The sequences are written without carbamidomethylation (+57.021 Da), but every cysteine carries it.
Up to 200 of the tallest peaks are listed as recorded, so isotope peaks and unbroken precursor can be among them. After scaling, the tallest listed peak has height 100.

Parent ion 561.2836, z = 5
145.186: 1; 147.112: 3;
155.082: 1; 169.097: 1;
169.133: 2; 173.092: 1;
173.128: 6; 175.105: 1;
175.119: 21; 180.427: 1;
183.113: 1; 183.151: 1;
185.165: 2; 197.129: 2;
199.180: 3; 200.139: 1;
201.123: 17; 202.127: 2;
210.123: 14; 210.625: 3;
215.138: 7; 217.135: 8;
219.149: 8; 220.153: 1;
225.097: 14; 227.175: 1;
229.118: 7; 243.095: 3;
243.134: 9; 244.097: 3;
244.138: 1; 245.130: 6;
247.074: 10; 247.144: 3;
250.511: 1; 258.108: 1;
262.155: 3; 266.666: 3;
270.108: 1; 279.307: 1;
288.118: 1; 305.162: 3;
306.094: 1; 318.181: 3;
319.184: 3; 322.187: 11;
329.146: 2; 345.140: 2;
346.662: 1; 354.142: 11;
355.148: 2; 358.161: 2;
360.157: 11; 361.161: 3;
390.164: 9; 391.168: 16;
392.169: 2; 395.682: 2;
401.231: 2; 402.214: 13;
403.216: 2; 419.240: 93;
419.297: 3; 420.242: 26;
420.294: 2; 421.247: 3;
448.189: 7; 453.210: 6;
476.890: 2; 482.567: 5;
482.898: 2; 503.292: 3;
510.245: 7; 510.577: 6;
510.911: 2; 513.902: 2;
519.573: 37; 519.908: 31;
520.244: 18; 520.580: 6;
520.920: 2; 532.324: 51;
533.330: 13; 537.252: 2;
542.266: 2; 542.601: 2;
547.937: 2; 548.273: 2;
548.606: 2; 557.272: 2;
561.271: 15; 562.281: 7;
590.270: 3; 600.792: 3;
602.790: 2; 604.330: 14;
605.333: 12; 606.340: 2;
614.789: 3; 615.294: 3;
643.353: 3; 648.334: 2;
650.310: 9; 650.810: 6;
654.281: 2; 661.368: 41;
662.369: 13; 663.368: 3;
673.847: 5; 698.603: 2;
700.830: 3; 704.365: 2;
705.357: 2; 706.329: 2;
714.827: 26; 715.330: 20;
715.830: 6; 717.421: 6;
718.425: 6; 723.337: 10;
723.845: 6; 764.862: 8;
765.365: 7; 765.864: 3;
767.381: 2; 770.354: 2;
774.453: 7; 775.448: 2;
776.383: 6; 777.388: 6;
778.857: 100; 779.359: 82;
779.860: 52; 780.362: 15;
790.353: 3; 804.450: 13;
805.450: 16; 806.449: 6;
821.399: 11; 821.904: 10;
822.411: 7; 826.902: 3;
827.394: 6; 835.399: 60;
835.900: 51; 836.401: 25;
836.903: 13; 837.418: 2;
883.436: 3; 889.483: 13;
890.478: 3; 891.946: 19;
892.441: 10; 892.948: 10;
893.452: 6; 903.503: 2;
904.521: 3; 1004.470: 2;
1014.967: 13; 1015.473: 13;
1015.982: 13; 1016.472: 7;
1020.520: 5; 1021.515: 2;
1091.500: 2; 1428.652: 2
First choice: SHEVHEALTSHAEQILMDLELPFR, 99%
Share of listed intensity explained: 75%; Cleavages seen: 21 of 23; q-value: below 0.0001; Organism: Bdellovibrio bacteriovorus
Peak labels: 175.119 is y1+, 197.129 is internal-LT-H2O, 199.180 is internal-IL-CO, 201.123 is internal-EV-CO, 202.127 is internal-EV-CO M+1, 210.123 is y3++, 210.625 is y3++ M+1, 215.138 is internal-LT, 225.097 is b2+, 227.175 is internal-IL, 229.118 is internal-EV, 243.134 is internal-LE, 244.138 is internal-LE M+1, 245.130 is internal-LM, 247.074 is internal-MD, 258.108 is internal-EQ, 266.666 is y4++, 305.162 is y2-NH3+, 322.187 is y2+, 329.146 is internal-AEQ, 354.142 is b3+, 355.148 is b3+ M+1, 358.161 is internal-DLE, 360.157 is b6++, 395.682 is b7++, 401.231 is y3-H2O+, 402.214 is y3-NH3+, 403.216 is y3-NH3+ M+1, 419.240 is y3+, 420.242 is y3+ M+1, 421.247 is y3+ M+2, 453.210 is b4+, 476.890 is b13+++, 519.573 is b14+++, 519.908 is b14+++ M+1, 520.244 is b14+++ M+2, 520.580 is b14+++ M+3, 532.324 is y4+, 533.330 is y4+ M+1, 537.252 is b10-H2O++, 557.272 is b15+++, 590.270 is b5+, 614.789 is b11++, 615.294 is b11++ M+1, 643.353 is y5-H2O+, 650.310 is b12++, 650.810 is b12++ M+1, 661.368 is y5+, 662.369 is y5+ M+1, 663.368 is y5+ M+2, 714.827 is b13++, 715.330 is b13++ M+1, 715.830 is b13++ M+2, 770.354 is b14-NH3++, 774.453 is y6+, 778.857 is b14++, 779.359 is b14++ M+1, 779.860 is b14++ M+2, 780.362 is b14++ M+3, 790.353 is b7+, 835.399 is b15++, 835.900 is b15++ M+1, 836.401 is b15++ M+2, 836.903 is b15++ M+3, 883.436 is b16-NH3++, 889.483 is y7+, 891.946 is b16++, 892.441 is b16++ M+1, 892.948 is b16++ M+2, 893.452 is b16++ M+3, 1004.470 is b9+, 1014.967 is b18++, 1015.473 is b18++ M+1, 1015.982 is b18++ M+2, 1020.520 is y8+, 1021.515 is y8+ M+1, 1091.500 is b10+, 1428.652 is b13+
Apparently also in the isolation window: VFATDLEVSLTDQIK (3+, m/z 560.30): 147.112 is y1+, 247.144 is b2+, 318.181 is b3+, 604.330 is y5+, 776.383 is b7+, 804.450 is y7+

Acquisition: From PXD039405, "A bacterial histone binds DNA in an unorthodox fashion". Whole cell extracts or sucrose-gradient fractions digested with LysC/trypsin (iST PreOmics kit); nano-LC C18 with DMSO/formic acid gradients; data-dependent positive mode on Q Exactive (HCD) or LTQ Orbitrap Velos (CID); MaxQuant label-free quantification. Recorded for this sample: organism: Bdellovibrio bacteriovorus; material: cells; extract: whole cell extract; method: Q Exactive, HCD, 120 min gradient. Digestion was done with trypsin. Frag. method: HCD.